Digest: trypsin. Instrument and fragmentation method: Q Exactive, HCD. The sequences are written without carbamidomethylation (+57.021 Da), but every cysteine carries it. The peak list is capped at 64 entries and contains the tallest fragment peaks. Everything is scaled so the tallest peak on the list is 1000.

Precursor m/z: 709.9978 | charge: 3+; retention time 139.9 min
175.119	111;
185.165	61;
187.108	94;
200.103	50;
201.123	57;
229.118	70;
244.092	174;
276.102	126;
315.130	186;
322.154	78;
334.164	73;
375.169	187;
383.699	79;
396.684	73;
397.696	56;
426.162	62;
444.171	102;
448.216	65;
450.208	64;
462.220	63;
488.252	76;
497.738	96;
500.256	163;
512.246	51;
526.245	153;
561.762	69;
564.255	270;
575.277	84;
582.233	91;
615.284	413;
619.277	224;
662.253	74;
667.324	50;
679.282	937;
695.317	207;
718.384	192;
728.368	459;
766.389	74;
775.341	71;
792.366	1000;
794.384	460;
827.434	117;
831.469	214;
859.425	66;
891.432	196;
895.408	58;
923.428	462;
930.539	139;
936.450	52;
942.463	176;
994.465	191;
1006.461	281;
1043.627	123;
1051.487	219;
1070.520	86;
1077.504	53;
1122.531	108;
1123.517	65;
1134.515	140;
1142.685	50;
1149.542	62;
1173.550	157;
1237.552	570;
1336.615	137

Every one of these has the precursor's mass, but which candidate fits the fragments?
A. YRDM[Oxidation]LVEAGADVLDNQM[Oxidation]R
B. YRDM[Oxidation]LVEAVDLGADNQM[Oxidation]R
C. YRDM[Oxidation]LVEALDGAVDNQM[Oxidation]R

Result: A, YRDM[Oxidation]LVEAGADVLDNQM[Oxidation]R. Count the b and y ions that match: 26 for A, 14 for B and 14 for C.

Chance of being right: 99%
Ions assigned: 175.119 = y1, 200.103 = int AGA, 201.123 = int VE-CO, 229.118 = int VE, 244.092 = int GAD, 315.130 = int AGAD, 322.154 = y2, 396.684 = y6++, 397.696 = b6++, 450.208 = y3, 462.220 = b7++, 497.738 = b8++, 500.256 = y4-CH4SO, 526.245 = b9++, 561.762 = b10++, 564.255 = y4, 582.233 = b4, 615.284 = y5-CH4SO, 619.277 = b11++, 662.253 = y5-NH3, 667.324 = a5, 679.282 = y5, 695.317 = b5, 728.368 = y6-CH4SO, 766.389 = a6, 775.341 = y6-NH3, 792.366 = y6, 794.384 = b6, 827.434 = y7-CH4SO, 859.425 = b7-CH4SO, 891.432 = y7, 895.408 = b16-NH3++, 923.428 = b7, 942.463 = y8-CH4SO, 994.465 = b8, 1006.461 = y8, 1051.487 = b9, 1070.520 = y10-CH4SO, 1077.504 = y9, 1122.531 = b10, 1134.515 = y10, 1173.550 = b11-CH4SO, 1237.552 = b11, 1336.615 = b12
Apparently also in the isolation window: M[Oxidation]QVLVLGGTGTLGR [z=2] - 276.102 = b2, 375.169 = b3, 488.252 = b4, 718.384 = y8, 831.469 = y9, 930.539 = y10, 1142.685 = y12